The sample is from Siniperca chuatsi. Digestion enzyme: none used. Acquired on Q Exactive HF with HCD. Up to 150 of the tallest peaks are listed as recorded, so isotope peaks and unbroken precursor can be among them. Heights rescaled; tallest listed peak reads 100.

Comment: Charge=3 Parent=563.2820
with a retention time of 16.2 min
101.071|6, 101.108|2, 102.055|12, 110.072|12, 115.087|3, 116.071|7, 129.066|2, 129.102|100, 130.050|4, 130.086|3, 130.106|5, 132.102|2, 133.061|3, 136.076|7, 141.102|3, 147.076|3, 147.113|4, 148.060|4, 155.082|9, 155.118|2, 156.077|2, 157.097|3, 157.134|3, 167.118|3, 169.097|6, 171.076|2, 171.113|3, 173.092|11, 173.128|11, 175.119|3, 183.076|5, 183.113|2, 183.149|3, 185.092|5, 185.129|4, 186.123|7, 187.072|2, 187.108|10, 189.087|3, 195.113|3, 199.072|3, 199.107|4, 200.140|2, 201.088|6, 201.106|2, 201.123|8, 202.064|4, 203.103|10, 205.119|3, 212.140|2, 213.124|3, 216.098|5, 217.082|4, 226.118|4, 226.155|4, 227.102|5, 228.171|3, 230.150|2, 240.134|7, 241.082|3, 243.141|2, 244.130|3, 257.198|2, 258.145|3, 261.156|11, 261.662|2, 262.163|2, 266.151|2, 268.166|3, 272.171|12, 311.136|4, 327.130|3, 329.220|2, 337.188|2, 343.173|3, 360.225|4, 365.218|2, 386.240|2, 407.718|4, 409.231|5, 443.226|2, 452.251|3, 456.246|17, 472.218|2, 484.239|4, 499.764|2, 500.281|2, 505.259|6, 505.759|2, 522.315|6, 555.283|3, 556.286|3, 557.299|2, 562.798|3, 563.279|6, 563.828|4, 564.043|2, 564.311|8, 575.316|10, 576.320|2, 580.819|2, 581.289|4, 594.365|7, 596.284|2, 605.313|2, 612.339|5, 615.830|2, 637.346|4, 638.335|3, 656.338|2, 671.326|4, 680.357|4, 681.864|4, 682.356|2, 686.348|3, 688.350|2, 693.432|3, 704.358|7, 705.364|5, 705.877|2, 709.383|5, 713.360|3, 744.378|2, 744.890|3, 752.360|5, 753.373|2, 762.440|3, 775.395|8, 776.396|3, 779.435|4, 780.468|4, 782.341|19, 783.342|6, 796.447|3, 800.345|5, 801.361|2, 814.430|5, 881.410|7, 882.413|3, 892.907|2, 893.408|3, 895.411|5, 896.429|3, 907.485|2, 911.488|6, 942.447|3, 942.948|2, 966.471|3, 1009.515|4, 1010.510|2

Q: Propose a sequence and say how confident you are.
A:
1. EAQERADIAESQVNK (confidence 99%)

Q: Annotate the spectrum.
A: 101.071: imm(Q) | 101.108: imm(K) | 102.055: a1 | 129.102: y1-H2O | 130.086: y1-NH3 | 130.106: y1-H2O 13C | 147.113: y1 | 173.092: a2 | 183.076: b2-H2O | 201.088: b2 | 244.130: y2-NH3 | 261.156: y2 | 311.136: b3-H2O | 343.173: internal RAD | 360.225: y3 | 472.218: internal ERAD | 563.279: parent^3+ | 575.316: y5 | 576.320: y5 13C | 596.284: b5-H2O | 615.830: y11^2+ | 686.348: y6-H2O | 704.358: y6 | 705.364: y6 13C | 744.378: y13^2+ | 775.395: y7 | 776.396: y7 13C | 782.341: b7-H2O | 783.342: b7-H2O 13C | 966.471: b9-H2O

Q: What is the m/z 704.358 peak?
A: Ion y6 is the peak at m/z 704.358: the last 6 residues (ESQVNK), charge 1+.

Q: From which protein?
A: Fast skeletal muscle myosin heavy chain isoform 2 (G0YU49), residues 1908 to 1922 (shared; other genes: 3).

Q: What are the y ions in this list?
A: y1, y2, y3, y5, y6, y7, y11 and y13.